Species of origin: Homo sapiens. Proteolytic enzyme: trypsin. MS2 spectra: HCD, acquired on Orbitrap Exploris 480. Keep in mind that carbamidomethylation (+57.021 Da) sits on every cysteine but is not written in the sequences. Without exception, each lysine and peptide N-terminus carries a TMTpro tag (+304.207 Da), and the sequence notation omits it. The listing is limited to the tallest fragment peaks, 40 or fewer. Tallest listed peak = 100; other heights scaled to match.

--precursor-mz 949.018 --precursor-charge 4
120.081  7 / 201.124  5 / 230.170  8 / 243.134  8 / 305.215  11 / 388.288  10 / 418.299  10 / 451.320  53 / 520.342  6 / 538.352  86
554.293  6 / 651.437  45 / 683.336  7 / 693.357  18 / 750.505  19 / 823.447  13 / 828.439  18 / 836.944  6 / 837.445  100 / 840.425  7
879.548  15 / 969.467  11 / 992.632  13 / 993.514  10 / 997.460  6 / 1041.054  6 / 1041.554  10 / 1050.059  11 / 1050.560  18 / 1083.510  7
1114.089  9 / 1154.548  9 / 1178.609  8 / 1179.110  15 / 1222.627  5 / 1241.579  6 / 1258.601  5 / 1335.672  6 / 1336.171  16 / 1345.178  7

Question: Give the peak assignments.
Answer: 451.32 = y1, 538.35 = y2, 651.44 = y3, 750.51 = y4, 879.55 = y5, 992.63 = y6, 418.30 = b1, 693.36 = b3, 840.43 = b4, 969.47 = b5, 1083.51 = b6, 1154.55 = b7, 1241.58 = b8, 837.45 = b9^2, 993.51 = b12^2, 1050.06 = b13^2, 1114.09 = b14^2, 1178.61 = b15^2, 520.34 = y2-H2O, 828.44 = b9-H2O^2, 1041.05 = b13-H2O^2, 1041.55 = b13-NH3^2, 1335.67 = b19-H2O^2, 1336.17 = b19-NH3^2, 201.12 = int. SI, 243.13 = int. IE, 554.29 = int. PQSIQ, 683.34 = int. PQSIQE, 120.08 = F immonium, 305.22 = whole tag, 1050.56 = b13^2 M+1, 1179.11 = b15^2 M+1

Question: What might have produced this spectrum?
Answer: ICDFENASKPQSIQESTGSIIEVLSK
Chance of being right: 99%

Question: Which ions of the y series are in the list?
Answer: y1, y2, y3, y4, y5 and y6.

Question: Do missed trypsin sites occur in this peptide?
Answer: No missed sites.

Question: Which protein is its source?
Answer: Peroxisomal multifunctional enzyme type 2 (HSD17B4, P51659), residues 276 to 301.

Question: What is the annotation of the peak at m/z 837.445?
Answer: The peak at m/z 837.445 belongs to b9^2, i.e. the first 9 residues (ICDFENASK), charge 2+.